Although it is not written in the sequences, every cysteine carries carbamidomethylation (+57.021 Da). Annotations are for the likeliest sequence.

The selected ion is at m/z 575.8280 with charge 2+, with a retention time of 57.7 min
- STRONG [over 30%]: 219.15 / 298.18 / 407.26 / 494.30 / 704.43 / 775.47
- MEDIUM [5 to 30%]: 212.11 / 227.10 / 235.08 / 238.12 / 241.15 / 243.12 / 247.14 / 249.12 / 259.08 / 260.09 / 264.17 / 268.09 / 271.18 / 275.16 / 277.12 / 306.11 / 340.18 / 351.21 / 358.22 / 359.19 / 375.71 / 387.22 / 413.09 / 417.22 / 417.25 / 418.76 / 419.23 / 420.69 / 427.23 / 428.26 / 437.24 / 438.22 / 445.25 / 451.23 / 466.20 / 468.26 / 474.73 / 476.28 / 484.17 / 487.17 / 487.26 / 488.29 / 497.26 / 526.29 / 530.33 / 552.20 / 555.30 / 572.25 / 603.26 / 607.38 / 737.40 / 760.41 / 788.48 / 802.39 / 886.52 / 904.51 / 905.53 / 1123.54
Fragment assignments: 219.15 is a2; 247.14 is b2; 298.18 is internal PLS; 407.26 is y3; 476.28 is y4-18; 494.30 is y4; 526.29 is y9^2; 607.38 is y5; 704.43 is y6; 775.47 is y7; 904.51 is y8
Likeliest peptide: VFEAPLSFLK 99%
PTMs: none
Elemental formula: C57H87N11O14
Mass error: -1.7 ppm
Intensity explained: 36%
Backbone bonds with an ion: 7 of 9
Precursor neutral mass: 1149.641 Da
Residues the ladder does not order: F8-K10

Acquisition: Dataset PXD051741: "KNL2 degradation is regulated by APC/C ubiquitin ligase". The sample was obtained from Arabidopsis thaliana. Sample conditions: extract: IgG bead affinity purification, in-gel tryptic digest. Digest: trypsin. The mass spectrometer used for acquisition was maXis.